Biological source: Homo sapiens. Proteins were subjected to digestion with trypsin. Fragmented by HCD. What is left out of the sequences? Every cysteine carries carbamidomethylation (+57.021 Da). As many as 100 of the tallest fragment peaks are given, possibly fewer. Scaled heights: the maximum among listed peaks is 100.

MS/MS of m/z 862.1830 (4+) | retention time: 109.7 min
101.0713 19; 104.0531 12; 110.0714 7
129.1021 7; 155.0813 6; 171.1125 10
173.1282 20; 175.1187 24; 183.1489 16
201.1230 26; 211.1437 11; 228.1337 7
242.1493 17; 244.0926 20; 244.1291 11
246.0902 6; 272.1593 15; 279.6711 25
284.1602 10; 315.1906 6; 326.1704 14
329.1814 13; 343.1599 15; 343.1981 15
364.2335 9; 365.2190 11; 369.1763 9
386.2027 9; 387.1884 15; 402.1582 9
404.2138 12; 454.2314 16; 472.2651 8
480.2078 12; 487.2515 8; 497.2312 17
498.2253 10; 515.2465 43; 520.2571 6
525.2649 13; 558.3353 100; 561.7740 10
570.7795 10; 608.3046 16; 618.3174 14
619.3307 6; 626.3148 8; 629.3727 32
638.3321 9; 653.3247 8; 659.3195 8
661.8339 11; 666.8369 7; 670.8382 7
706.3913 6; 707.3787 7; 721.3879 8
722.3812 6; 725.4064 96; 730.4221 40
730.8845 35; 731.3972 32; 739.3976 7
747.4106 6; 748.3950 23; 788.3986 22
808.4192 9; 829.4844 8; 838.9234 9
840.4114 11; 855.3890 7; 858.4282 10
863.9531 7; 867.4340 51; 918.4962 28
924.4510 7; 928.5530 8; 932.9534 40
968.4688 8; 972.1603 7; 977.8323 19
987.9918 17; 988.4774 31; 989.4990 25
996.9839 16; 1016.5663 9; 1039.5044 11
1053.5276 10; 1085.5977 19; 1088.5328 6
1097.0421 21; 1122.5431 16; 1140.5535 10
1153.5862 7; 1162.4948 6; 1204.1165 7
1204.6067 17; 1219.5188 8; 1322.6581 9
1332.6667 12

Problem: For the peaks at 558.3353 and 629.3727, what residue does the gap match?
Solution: The observed gap, 71.0374, agrees with the residue mass of alanine (A), 71.0371.

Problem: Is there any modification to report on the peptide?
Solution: Yes. The peptide carries the following: deamidation on N19.

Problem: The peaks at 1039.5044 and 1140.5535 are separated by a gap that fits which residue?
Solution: With a residue mass of 101.0477, threonine (T) matches the gap of 101.0491.

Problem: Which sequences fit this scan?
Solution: LGTDQPLDQATISLQMGTN[+0.9840]KGASQAGMTAPGTKR
Reliability: 0.99
Could also be: none found

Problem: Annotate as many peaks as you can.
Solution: [(101.07, "immonium Q"), (104.05, "immonium M"), (155.08, "int(PG)"), (171.11, "b2"), (173.13, "int(IS-CO)"), (175.12, "y1"), (183.15, "int(PL-CO)"), (201.12, "int(IS)"), (211.14, "int(PL)"), (242.15, "int(LQ)"), (244.09, "int(DQ)"), (244.13, "int(N[+0.9840]K)"), (272.16, "b3"), (279.67, "y5++"), (315.19, "y6++"), (326.17, "int(PLD)"), (329.18, "int(SLQ)"), (369.18, "b4-H2O"), (387.19, "b4"), (454.23, "int(DQPL)"), (487.25, "a5"), (497.23, "b5-H2O"), (498.23, "b5-NH3"), (515.25, "b5"), (525.26, "int(PLDQA)"), (558.34, "y5"), (626.31, "int(PLDQAT)"), (629.37, "y6"), (638.33, "y13++"), (666.84, "y14++"), (707.38, "b7-H2O"), (722.38, "y15-NH3++"), (730.42, "y7"), (730.88, "y15++"), (788.40, "y16++"), (838.92, "y17++"), (840.41, "b8"), (858.43, "y18-H2O++"), (867.43, "y18++"), (924.45, "y19-NH3++"), (932.95, "y19++"), (968.47, "b9"), (977.83, "y29+++"), (988.48, "y20-NH3++"), (996.98, "y20++"), (1039.50, "b10"), (1053.53, "y21++"), (1088.53, "y22-NH3++"), (1097.04, "y22++"), (1122.54, "b11-H2O"), (1140.55, "b11"), (1153.59, "y23++"), (1204.12, "y24++"), (1204.61, "y12"), (1322.66, "b13-H2O"), (1332.67, "y14")]

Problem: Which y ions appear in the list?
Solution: y1, y5, y6, y7, y12, y13, y14, y15, y16, y17, y18, y19, y20, y21, y22, y23, y24 and y29.

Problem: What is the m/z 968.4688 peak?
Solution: You are looking at b9 at m/z 968.4688, which corresponds to the first 9 residues (LGTDQPLDQ), charge 1+.